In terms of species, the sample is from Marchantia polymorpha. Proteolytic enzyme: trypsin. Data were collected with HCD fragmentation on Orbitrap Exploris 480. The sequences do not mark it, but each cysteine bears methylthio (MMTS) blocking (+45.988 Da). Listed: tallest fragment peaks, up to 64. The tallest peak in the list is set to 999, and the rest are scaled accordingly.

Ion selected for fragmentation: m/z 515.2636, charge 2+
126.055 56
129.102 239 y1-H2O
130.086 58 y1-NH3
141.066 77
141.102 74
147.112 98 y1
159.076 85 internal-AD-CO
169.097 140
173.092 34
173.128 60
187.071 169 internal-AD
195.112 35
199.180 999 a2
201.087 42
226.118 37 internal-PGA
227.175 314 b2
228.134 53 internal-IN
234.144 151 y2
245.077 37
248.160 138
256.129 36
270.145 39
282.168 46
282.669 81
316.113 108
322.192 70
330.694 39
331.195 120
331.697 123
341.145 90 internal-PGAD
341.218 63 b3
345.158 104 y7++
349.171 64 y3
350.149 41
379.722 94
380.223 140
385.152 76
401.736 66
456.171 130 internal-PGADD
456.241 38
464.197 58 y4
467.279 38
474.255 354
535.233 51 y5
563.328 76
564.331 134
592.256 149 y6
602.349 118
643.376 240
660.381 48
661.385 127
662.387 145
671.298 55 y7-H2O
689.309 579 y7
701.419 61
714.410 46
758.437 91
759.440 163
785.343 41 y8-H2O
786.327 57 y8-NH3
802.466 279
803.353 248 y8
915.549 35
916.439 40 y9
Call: IINPGADDSK [0.99]
Molecular formula: C43H72N12O17
Precursor error: -1.2 ppm
Matched intensity: 51%
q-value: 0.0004
Source protein: AAA+ ATPase domain-containing protein (AXG93_4324s1190, A0A176W1N3)
Residues: 94-103
Measured neutral mass: 1028.513 Da
Residues the ladder does not order: none